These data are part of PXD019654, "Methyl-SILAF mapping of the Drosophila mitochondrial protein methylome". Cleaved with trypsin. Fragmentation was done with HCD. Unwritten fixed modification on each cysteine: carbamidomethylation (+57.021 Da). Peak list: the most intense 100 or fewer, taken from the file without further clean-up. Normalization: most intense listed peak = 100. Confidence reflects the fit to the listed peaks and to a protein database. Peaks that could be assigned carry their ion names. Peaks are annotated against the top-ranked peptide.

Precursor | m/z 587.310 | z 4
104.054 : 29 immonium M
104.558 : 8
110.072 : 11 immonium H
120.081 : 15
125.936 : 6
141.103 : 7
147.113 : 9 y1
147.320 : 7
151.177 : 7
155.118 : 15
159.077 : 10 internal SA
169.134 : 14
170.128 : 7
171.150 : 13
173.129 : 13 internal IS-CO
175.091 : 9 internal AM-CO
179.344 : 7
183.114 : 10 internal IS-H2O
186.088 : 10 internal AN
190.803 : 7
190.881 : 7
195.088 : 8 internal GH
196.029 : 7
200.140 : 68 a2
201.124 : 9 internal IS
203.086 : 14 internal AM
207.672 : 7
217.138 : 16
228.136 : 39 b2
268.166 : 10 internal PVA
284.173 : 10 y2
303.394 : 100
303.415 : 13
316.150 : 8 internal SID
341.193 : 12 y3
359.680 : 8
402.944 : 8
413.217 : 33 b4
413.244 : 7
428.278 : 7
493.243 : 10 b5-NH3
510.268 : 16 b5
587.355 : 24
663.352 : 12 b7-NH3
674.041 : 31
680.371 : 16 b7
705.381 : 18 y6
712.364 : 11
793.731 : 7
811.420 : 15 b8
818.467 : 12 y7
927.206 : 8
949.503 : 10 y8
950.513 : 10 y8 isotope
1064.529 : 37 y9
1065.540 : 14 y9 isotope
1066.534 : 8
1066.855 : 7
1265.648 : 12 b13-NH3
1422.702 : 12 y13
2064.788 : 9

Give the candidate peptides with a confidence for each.
NIANPVAMISASIDMLNHLGHK
Conf.: 99%

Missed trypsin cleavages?
No, none.

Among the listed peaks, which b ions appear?
b2, b4, b5, b7 and b8.